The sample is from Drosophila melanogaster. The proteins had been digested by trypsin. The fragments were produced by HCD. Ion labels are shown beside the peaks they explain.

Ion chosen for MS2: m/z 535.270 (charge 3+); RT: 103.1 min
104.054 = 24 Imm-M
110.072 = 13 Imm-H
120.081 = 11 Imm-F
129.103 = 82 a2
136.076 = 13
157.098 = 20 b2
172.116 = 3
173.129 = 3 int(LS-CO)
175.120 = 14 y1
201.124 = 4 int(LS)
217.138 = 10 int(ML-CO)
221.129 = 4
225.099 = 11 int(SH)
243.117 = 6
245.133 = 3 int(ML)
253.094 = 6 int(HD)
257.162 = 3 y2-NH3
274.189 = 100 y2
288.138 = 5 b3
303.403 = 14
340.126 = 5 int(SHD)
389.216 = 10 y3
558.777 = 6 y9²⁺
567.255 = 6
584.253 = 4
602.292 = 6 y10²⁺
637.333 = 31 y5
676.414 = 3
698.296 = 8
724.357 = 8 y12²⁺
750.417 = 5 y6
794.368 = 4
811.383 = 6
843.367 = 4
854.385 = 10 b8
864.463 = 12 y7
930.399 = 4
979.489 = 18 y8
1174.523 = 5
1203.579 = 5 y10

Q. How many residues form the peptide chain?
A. Number of residues: 14.

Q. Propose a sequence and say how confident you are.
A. GVMLSHDNITFDVR [99%]

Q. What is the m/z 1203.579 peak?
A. That peak, m/z 1203.579, is y10: the last 10 residues (SHDNITFDVR), charge 1+.